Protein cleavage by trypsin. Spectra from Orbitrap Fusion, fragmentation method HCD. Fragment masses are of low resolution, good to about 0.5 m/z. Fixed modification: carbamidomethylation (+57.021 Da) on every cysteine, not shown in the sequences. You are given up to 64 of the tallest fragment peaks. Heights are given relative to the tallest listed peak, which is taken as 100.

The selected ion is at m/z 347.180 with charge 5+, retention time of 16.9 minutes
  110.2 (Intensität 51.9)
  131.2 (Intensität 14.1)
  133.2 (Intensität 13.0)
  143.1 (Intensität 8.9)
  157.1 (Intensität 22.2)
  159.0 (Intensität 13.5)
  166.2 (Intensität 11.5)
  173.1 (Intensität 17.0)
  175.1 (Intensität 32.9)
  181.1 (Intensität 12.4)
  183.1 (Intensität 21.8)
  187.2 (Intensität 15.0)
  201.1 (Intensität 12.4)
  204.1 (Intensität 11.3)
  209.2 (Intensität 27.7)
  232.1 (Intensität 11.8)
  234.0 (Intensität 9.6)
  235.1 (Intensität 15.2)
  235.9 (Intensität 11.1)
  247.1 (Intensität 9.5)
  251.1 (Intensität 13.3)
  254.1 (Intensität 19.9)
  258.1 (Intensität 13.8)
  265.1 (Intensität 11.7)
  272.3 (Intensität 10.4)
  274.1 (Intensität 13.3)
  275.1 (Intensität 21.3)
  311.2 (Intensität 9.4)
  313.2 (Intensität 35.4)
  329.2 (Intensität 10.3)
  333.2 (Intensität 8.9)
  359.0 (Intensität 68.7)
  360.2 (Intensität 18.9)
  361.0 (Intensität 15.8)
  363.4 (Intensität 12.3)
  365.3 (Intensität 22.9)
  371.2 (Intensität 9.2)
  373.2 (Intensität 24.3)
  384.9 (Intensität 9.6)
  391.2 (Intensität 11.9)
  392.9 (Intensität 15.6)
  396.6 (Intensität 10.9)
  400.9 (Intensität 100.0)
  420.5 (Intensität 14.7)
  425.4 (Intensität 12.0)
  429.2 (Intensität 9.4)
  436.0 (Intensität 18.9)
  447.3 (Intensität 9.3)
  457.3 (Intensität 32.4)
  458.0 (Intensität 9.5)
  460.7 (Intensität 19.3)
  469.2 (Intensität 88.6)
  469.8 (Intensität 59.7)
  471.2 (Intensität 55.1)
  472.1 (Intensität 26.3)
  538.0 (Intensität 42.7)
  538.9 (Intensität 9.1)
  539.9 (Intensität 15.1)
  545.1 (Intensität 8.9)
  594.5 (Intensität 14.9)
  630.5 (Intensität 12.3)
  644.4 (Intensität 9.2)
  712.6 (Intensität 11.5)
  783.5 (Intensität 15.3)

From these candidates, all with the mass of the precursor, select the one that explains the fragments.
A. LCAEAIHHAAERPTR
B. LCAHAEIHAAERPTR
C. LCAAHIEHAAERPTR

A; LCAEAIHHAAERPTR. b and y ions that find a matching peak: 18 for A, 14 for B and 14 for C.

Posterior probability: 99%
Fragment matches:
- 175.1: y1
- 373.2: y3
- 400.9: y7^2
- 469.2: y8^2
- 313.2: y8^3
- 594.5: y10^2
- 274.1: b2
- 545.1: b5
- 157.1: y1-H2O
- 258.1: y2-H2O
- 359.0: y9^3 or b10^3
- 538.0: y9^2 or b10^2
- 110.2: imm H